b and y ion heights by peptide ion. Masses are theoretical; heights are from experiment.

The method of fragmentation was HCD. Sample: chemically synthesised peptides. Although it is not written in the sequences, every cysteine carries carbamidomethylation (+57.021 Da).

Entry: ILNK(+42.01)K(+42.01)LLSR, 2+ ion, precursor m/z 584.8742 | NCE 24
175.119	10	y1
227.175	34	b2
262.151	38	y2
341.218	9	b3
375.235	25	y3
414.769	4	y6++
471.790	92	y7++
488.319	22	y4
511.324	10	b4
528.332	39	y8++
658.425	32	y5
681.429	14	b5
794.513	16	b6
828.530	24	y6
907.598	10	b7
942.573	100	y7
994.630	4	b8
1055.657	10	y8

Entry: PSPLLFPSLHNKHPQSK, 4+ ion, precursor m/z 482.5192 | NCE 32
147.113	5	y1
185.092	22	b2
230.132	5	y4++
234.145	9	y2
282.145	3	b3
298.661	3	y5++
362.203	5	y3
395.229	35	b4
424.898	32	y11+++
459.256	45	y4
473.921	5	y12+++
488.260	17	y8++
508.313	38	b5
544.802	10	y9++
545.308	5	b10++
581.662	6	y15+++
588.318	21	y10++
594.321	2	b16+++
596.315	10	y5
636.844	100	y11++
655.381	8	b6
710.378	21	y12++
724.410	4	y6
766.920	16	y13++
823.462	7	y14++
838.453	10	y7
839.466	4	b8
975.512	5	y8
1272.681	1	y11

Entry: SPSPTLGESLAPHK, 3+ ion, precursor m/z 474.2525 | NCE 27
147.113	12	y1
185.092	91	b2
191.116	3	y3++
226.634	8	y4++
272.124	22	b3
283.176	7	y5++
284.172	23	y2
326.692	26	y6++
381.224	97	y3
391.214	4	y7++
419.725	13	y8++
452.262	59	y4
470.225	23	b5
476.267	8	y9++
526.790	14	y10++
565.346	28	y5
575.317	100	y11++
583.309	11	b6
618.833	67	y12++
640.330	16	b7
652.378	66	y6
667.359	9	y13++
769.373	21	b8
781.420	14	y7
838.442	66	y8
856.405	18	b9
951.526	22	y9
969.489	3	b10
1040.526	3	b11
1052.573	12	y10

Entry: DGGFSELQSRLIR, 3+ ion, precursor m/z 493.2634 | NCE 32
173.056	11	b2
175.119	6	y1
230.077	11	b3
386.743	2	y6++
401.287	1	y3
443.285	14	y7++
507.806	17	y8++
551.322	100	y9++
624.857	26	y10++
653.367	29	y11++
681.878	6	y12++

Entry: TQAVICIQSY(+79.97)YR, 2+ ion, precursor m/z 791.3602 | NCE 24
175.119	9	y1
230.114	57	b2
301.151	67	b3
400.219	69	b4
513.303	28	b5
581.212	6	y3
591.754	4	y8++
668.244	23	y4
673.334	12	b6
676.807	16	y10++
786.418	15	b7
796.303	20	y5
909.387	29	y6
1069.417	93	y7
1182.501	100	y8
1281.570	38	y9
1352.607	45	y10

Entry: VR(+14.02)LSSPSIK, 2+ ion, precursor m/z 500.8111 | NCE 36
147.113	57	y1
260.197	16	y2
270.192	2	b2
279.174	1	b5++
327.700	7	b6++
347.229	2	y3
371.216	4	b7++
383.277	1	b3
444.282	5	y4
470.309	4	b4
531.314	2	y5
557.341	56	b5
618.346	3	y6
731.430	8	y7
741.425	100	b7
854.509	20	b8

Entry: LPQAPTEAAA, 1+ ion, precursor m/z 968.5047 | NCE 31
211.144	17	b2
339.203	29	b3
410.240	78	b4
559.272	100	y6
630.309	38	y7
737.383	22	b7
808.420	31	b8
855.421	33	y9
879.457	18	b9

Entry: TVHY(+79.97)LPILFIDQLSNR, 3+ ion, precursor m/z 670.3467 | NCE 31
175.119	10	y1
201.123	5	b2
289.162	6	y2
338.182	2	b3
347.652	2	b5++
376.194	33	y3
396.178	17	b6++
452.720	15	b7++
489.278	26	y4
496.762	2	y8++
509.262	17	b8++
581.212	20	b4
582.796	8	b9++
617.337	39	y5
694.296	67	b5
732.363	100	y6
791.349	12	b6
845.448	50	y7
904.433	56	b7
992.516	48	y8
1017.517	44	b8
1105.600	12	y9
1164.585	21	b9

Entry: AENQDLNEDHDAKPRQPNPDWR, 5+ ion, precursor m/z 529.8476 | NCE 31
175.119	8	y1
201.087	35	b2
287.143	21	y4++
315.130	5	b3
361.198	100	y2
443.188	2	b4
455.578	4	y11+++
476.225	9	y3
534.770	2	y8++
539.606	15	y13+++
558.215	18	b5
573.278	18	y4
577.948	13	y14+++
583.297	47	y9++
620.963	16	y15+++
621.286	20	b16+++
653.637	22	b17+++
658.977	59	y16+++
671.299	4	b6
682.863	12	y11++
691.651	2	b18+++
696.672	22	y17+++
724.002	2	b19+++
735.014	30	y18+++
740.376	10	y12++
784.374	2	y6
785.342	2	b7
808.906	6	y13++
866.419	4	y14++
912.432	2	y7

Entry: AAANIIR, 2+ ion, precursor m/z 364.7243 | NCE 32
143.081	47	b2
175.119	34	y1
214.119	5	b3
288.203	19	y2
401.287	22	y3
515.330	54	y4
586.367	100	y5
657.404	23	y6

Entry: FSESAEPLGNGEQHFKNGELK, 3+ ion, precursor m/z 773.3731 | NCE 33
147.113	10	y1
235.108	16	b2
260.197	16	y2
446.261	3	y4
560.304	7	y5
688.399	3	y6
700.849	7	y12++
729.360	18	y13++
785.902	8	y14++
834.429	100	y15++
898.950	10	y16++
934.469	10	y17++
972.526	7	y8
977.984	12	y18++
1042.506	7	y19++
1086.022	7	y20++
1086.503	6	b20++
1100.585	3	y9
1286.649	7	y11
1457.713	3	y13

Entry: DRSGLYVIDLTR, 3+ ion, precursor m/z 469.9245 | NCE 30
175.119	12	y1
276.167	8	y2
309.184	3	y5++
389.251	39	y3
416.189	4	b4
504.278	99	y4
529.273	44	b5
617.362	89	y5
646.870	4	y11++
692.336	100	b6
716.430	18	y6
791.405	49	b7
879.493	2	y7
1019.516	2	b9

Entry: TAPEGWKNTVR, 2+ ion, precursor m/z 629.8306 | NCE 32
173.092	5	b2
175.119	4	y1
430.741	5	y7++
489.278	4	y4
495.262	4	y8++
543.788	100	y9++
579.307	7	y10++
617.373	6	y5
803.452	3	y6
860.474	13	y7
989.516	5	y8
1086.569	13	y9